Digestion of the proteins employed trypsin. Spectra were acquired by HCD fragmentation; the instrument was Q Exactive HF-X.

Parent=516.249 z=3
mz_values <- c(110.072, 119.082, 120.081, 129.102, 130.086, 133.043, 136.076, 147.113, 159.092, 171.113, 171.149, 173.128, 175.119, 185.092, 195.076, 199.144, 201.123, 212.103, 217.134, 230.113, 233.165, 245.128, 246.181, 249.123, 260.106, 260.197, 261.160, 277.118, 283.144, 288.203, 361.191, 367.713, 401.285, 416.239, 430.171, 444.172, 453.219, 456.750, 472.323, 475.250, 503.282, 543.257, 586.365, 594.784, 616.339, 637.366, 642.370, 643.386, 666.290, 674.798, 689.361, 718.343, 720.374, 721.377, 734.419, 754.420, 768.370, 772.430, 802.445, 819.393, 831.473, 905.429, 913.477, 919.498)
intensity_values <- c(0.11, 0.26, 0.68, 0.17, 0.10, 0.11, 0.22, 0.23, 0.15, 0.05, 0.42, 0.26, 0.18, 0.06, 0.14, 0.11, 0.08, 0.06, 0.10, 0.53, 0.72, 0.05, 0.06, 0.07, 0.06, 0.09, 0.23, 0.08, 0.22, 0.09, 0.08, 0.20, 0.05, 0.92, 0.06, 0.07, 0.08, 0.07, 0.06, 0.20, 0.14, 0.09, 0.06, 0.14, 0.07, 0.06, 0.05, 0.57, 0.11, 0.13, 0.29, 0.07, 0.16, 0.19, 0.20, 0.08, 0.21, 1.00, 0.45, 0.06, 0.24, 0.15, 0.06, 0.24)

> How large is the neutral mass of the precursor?
1545.725 Da; that is (m/z − 1.00728) times 3.

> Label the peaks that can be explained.
110.072 = immonium H; 120.081 = immonium F; 129.102 = y1-H2O; 130.086 = y1-NH3; 133.043 = immonium C(cam); 147.113 = y1; 159.092 = immonium W; 171.149 = a2; 199.144 = b2; 246.181 = y2; 444.172 = C[Carbamidomethyl]PW internal; 453.219 = y8++; 594.784 = y10++; 666.290 = y11-NH3++; 674.798 = y11++; 768.370 = y7; 905.429 = y8

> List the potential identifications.
VVC[Carbamidomethyl]PWHGAC[Carbamidomethyl]FSVK
Posterior probability: 99%

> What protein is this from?
Flavo protein (A0A0F7STA1), residues 72 to 84.